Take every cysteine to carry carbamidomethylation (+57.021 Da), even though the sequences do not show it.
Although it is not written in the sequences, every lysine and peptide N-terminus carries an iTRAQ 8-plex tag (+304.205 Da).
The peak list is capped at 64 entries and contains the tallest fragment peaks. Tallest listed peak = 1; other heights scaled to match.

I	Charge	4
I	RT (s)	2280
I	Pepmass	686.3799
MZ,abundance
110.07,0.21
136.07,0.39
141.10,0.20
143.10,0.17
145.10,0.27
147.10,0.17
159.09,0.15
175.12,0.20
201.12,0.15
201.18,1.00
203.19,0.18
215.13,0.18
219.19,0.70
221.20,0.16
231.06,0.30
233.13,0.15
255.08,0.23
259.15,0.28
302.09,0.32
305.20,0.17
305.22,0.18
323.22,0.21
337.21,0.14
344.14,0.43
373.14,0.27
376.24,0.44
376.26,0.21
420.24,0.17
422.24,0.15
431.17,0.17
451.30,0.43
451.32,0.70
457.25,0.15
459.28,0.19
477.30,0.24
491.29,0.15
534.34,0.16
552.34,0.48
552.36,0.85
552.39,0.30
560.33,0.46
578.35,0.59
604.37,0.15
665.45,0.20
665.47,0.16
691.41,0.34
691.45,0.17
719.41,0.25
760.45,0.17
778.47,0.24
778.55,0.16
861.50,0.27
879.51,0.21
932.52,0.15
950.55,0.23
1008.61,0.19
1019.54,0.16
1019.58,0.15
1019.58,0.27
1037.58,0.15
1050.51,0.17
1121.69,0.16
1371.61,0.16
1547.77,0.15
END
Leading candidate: ATTLSTASIDDAAVIN[Deamidated]DLITK 0.60; or ATTLSTASIDDAAVINDLITK via the M+1 peak 0.35
The 1 Da shift has two readings: isotope or deamidation.
Organism: Arachis hypogaea
Peaks accounted for (first sequence):
373.14: internal DDAA
376.24: b1
451.32: y1
459.28: b2-H2O
477.30: b2
552.34: y7-H2O++
552.36: y2
560.33: b3-H2O
578.35: b3
665.45: y3
760.45: b5-H2O
778.47: b5
778.55: y4
861.50: b6-H2O
879.51: b6
932.52: y15++
950.55: b7
1019.58: b8-H2O
1037.58: b8
1121.69: y7

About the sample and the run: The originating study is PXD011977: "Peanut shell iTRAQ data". Taxon: Arachis hypogaea. Protein cleavage by trypsin. Data were collected on TripleTOF 5600.